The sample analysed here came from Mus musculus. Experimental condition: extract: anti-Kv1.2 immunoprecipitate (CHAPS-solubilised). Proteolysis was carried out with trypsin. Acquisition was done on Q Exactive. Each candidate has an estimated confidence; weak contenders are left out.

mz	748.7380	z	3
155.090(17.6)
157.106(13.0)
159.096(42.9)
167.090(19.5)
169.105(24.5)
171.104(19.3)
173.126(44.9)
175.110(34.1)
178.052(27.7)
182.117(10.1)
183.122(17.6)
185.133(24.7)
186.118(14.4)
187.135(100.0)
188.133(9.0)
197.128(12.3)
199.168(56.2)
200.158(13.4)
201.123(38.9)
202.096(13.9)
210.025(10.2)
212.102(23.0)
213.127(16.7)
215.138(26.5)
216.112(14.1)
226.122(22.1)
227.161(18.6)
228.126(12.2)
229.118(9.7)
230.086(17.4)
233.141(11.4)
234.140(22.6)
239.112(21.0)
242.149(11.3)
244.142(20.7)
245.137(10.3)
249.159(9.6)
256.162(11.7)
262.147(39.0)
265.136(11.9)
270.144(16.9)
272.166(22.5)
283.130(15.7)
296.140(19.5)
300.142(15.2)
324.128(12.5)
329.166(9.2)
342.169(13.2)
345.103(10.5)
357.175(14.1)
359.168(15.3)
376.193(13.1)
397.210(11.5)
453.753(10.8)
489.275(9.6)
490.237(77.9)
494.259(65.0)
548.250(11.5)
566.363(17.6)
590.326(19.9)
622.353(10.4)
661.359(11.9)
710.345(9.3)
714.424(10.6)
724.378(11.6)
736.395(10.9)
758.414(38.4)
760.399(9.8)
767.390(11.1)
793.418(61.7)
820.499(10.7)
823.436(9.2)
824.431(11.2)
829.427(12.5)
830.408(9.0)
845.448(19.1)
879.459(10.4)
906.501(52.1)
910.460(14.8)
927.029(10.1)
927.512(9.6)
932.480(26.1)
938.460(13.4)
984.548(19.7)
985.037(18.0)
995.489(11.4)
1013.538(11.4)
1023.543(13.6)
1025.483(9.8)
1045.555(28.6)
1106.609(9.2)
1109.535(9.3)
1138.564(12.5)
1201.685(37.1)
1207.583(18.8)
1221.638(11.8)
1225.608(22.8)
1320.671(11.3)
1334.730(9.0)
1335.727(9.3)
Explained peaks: 234.140: y_2; 397.210: y_3; 494.259: y_4; 622.353: y_5; 736.395: y_6; 793.418: y_7; 906.501: y_8; 453.753: y_8++; 1106.609: y_10; 1221.638: y_11; 1334.730: y_12; 829.427: y_14++; 201.123: b_2; 910.460: b_8; 1023.543: b_9; 1138.564: b_10; 1225.608: b_11; 1013.538: y_18-H2O++; 270.144: b_3-H2O; 357.175: b_4-H2O; 1207.583: b_11-H2O; 1320.671: b_12-H2O; 173.126: a_2; 1335.727: y_12 13C
Top hit: LSSSIVH(cam)EIDSILGNKPYSK
Estimated probability: 0.35
Alternative assignments: LSSSIVHE(cam)IDSILGNKPYSK, 0.35
The site of the modification is ambiguous.